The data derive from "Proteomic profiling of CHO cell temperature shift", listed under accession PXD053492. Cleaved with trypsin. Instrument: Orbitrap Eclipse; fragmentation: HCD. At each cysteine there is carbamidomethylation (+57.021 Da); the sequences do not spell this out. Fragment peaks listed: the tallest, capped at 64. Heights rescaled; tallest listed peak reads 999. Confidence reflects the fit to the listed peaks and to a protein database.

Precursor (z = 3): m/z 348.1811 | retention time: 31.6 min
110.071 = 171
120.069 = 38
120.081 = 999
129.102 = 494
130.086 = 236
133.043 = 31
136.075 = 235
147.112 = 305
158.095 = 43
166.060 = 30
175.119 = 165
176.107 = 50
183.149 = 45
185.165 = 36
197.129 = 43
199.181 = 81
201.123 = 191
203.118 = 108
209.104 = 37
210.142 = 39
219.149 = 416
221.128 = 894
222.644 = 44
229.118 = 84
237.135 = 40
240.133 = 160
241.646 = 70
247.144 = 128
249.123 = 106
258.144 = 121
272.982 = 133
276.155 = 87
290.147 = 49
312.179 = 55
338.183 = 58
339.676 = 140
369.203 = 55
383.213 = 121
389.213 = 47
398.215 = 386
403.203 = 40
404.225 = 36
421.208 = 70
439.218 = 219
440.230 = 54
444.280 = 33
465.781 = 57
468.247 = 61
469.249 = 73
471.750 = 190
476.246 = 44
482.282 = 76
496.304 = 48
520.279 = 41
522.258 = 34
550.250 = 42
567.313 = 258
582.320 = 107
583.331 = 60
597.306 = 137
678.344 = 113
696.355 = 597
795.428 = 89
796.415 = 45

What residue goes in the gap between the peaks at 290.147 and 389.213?
The match is valine (V): gap 99.066, residue mass 99.068.

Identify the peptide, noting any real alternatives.
KQFYSVDR
Probability correct: 0.95
Other contenders: -

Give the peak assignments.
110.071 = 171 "?"
120.069 = 38 "?"
120.081 = 999 "b2-H2O++"
129.102 = 494 "?"
130.086 = 236 "?"
133.043 = 31 "?"
136.075 = 235 "Y immonium"
147.112 = 305 "?"
158.095 = 43 "y1-NH3"
166.060 = 30 "?"
175.119 = 165 "y1"
176.107 = 50 "?"
183.149 = 45 "?"
185.165 = 36 "?"
197.129 = 43 "?"
199.181 = 81 "?"
201.123 = 191 "?"
203.118 = 108 "?"
209.104 = 37 "?"
210.142 = 39 "?"
219.149 = 416 "?"
221.128 = 894 "?"
222.644 = 44 "?"
229.118 = 84 "?"
237.135 = 40 "?"
240.133 = 160 "b2-NH3"
241.646 = 70 "?"
247.144 = 128 "?"
249.123 = 106 "?"
258.144 = 121 "?"
272.982 = 133 "?"
276.155 = 87 "?"
290.147 = 49 "y2"
312.179 = 55 "?"
338.183 = 58 "?"
339.676 = 140 "?"
369.203 = 55 "?"
383.213 = 121 "?"
389.213 = 47 "y3"
398.215 = 386 "?"
403.203 = 40 "?"
404.225 = 36 "b3"
421.208 = 70 "?"
439.218 = 219 "?"
440.230 = 54 "?"
444.280 = 33 "?"
465.781 = 57 "?"
468.247 = 61 "?"
469.249 = 73 "?"
471.750 = 190 "?"
476.246 = 44 "y4"
482.282 = 76 "?"
496.304 = 48 "?"
520.279 = 41 "?"
522.258 = 34 "?"
550.250 = 42 "?"
567.313 = 258 "?"
582.320 = 107 "?"
583.331 = 60 "?"
597.306 = 137 "?"
678.344 = 113 "?"
696.355 = 597 "?"
795.428 = 89 "?"
796.415 = 45 "?"
Another precursor seems to contribute: TFVEKYEK [z=3] - y1 147.112, b2 249.123, y2 276.155, y3 439.218, y4 567.313, y5 696.355, y6 795.428